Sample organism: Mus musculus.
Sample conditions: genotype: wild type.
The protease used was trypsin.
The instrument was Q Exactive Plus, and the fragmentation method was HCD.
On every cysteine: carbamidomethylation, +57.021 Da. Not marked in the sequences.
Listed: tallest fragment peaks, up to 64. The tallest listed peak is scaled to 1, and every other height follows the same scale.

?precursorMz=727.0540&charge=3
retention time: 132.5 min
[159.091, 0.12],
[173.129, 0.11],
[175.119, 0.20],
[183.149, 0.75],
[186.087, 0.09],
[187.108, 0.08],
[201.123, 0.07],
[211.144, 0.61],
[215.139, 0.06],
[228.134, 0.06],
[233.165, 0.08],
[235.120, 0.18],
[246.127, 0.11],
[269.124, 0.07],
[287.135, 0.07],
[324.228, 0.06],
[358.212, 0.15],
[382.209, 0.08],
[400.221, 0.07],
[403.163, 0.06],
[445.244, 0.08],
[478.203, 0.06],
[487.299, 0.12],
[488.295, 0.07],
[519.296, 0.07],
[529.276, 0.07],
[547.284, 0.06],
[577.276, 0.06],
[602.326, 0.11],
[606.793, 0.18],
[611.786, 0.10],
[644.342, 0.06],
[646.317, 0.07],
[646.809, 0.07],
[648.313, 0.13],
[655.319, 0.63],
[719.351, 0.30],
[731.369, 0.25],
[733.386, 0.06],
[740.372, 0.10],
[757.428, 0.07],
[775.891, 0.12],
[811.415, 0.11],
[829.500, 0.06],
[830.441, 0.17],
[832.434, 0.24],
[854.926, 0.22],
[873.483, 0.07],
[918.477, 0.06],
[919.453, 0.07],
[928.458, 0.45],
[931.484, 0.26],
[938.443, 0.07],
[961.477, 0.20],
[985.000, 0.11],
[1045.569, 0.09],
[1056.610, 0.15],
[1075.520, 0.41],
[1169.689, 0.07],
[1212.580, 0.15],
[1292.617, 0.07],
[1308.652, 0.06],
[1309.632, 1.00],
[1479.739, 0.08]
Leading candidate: IPIFSAAGLPHNEIAAQ(deam)ICR [90%]
PTMs: deamidation on Q17; Theoretical neutral mass: 2178.1256 Da; Precursor mass error: +6.7 ppm; Share of listed intensity explained: 73%; Bond coverage: 16 of 19; Observed mass: 2178.140 Da; Stretches of unproven order: I1-P2, Q17-C19
Identified fragments:
y1	175.119
y4	577.276
y5	648.313
y6	719.351
y7	832.434
y8	961.477
y9	1075.520
y10	1212.580
y10^2	606.793
y11	1309.632
y11^2	655.319
y13	1479.739
y13^2	740.372
y14^2	775.891
y15^2	811.415
y16^2	854.926
y17^2	928.458
y18^2	985.000
b2	211.144
b3	324.228
b8	757.428
y11-NH3	1292.617
y11-H2O^2	646.317
y11-NH3^2	646.809
y13-H2O^2	731.369
y17-H2O^2	919.453
a2	183.149
PH internal	235.120
SAAG internal	287.135
PIF internal	358.212
Q(deam)IC internal	403.163
PIFS internal	445.244
PHNE internal	478.203